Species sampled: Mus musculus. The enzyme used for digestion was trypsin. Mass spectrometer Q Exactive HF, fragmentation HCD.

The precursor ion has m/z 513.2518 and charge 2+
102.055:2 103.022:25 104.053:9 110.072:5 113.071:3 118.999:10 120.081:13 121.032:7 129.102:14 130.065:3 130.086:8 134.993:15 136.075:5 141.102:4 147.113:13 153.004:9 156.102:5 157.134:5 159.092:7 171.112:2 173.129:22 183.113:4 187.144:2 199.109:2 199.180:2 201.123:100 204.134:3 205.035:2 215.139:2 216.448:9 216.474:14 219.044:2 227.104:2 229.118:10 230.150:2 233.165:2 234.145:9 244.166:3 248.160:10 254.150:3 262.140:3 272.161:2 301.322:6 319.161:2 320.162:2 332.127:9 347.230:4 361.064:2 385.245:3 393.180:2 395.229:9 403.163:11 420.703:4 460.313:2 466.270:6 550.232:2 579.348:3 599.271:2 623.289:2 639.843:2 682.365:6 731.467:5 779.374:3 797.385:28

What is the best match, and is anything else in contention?
DIDCIAFTK
Chance of being right: 99%

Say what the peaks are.
120.08 (immonium F), 129.10 (y1-H2O), 130.09 (y1-NH3), 147.11 (y1), 201.12 (a2), 219.04 (internal DC), 229.12 (b2), 230.15 (y2-H2O), 248.16 (y2), 320.16 (internal AFT), 332.13 (internal IDC), 395.23 (y3), 403.16 (internal DCIA), 466.27 (y4), 579.35 (y5), 682.37 (y6), 779.37 (y7-H2O), 797.39 (y7)

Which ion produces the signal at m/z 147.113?
At m/z 147.113 the ion is y1, which denotes the last residue (K), charge 1+.

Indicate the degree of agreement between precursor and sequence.
theoretical_mz=513.2522; error=-0.9 ppm.

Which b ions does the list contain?
b2.

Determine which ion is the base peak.
The peak at m/z 201.123 comes from a2, that is, the first 2 residues (DI), charge 1+, minus CO.